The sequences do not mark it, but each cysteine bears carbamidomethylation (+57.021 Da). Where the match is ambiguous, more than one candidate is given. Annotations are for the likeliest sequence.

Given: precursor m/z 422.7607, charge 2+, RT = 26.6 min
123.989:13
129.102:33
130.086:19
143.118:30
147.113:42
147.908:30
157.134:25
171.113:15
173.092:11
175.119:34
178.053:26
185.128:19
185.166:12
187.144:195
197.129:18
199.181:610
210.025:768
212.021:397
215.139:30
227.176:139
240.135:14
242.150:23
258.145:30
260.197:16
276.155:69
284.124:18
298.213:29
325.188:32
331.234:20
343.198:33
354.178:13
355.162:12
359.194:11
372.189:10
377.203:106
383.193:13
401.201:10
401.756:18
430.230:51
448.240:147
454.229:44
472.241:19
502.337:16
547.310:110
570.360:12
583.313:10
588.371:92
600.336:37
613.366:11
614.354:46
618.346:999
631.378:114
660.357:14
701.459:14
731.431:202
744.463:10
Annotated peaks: y1 147.113, y2 276.155, y3 377.203, y4 448.240, y5 547.310, y6 618.346, y7 731.431, b2 227.176, b3 298.213, y1-18 129.102, y1-17 130.086, y2-18 258.145, y3-18 359.194, y4-18 430.230, y6-18 600.336, a2 199.181, internal AV-28 143.118, internal IA-28 157.134, internal AV 171.113, internal AT 173.092, internal IA 185.128, internal AVA 242.150, internal AVAT 343.198, internal VATE 401.201
Leading candidate: IIAVATEK
How sure: 99%
Modified residues: none; Calculated mass: 843.5066 Da; Mass error: +0.3 ppm; Explained intensity: 57%; Backbone bonds with an ion: 7 of 7; From protein: Translation initiation factor IF-2 (infB, Q3ZXU3); Species: Dehalococcoides mccartyi; Observed mass: 843.507 Da; Order taken from the database: none

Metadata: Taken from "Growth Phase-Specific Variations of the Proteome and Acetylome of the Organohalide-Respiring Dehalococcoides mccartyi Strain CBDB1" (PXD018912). Derived from Dehalococcoides mccartyi CBDB1. Sample details: strain: CBDB1; material: cells; medium: carbonate-buffered synthetic medium with acetate, hydrogen and 1,2,3-trichlorobenzene. Digestion protease: trypsin.